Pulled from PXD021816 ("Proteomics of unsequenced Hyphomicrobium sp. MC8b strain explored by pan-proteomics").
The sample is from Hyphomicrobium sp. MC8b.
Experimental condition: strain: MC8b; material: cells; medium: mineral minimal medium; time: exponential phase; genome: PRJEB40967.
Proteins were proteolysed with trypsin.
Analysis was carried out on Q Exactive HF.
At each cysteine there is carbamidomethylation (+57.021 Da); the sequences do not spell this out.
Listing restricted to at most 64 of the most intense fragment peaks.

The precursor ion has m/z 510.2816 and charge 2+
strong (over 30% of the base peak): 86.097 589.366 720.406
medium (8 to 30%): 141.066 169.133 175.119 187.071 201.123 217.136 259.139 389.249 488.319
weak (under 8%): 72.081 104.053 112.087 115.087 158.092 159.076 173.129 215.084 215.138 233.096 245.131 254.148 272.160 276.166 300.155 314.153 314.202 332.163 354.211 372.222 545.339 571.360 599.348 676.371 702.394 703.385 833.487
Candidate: ADIMTVLTR
ID confidence: very high, 99%
Chemical formula: C43H78N12O14S
Theoretical neutral mass: 1018.5481 Da
Error: +0.5 ppm
Matched intensity: 90%
Bonds covered: 7 of 8
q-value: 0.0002
Protein match: Acyl-CoA dehydrogenase domain-containing protein (HYPDE_23628, N0B796)
Residues: 330-338
Observed mass: 1018.549 Da
Marked peaks:
immonium L/I: 86.097
y5: 589.366
y6: 720.406
y1: 175.119
y4: 488.319
b2: 187.071
int. TV: 201.123
y3: 389.249
int. IM-28: 217.136
y2-17: 259.139
b3: 300.155
y6-18: 702.394
y3-17: 372.222
a2: 159.076
y7: 833.487
y2: 276.166
int. MTV-18: 314.153
immonium M: 104.053
int. LT: 215.138
y1-17: 158.092
int. TV-28: 173.129
int. MT-18: 215.084
y6-17: 703.385
int. MT: 233.096
a3: 272.160
int. MTV: 332.163
int. IM: 245.131
immonium R-17: 112.087
immonium V: 72.081
y5-18: 571.360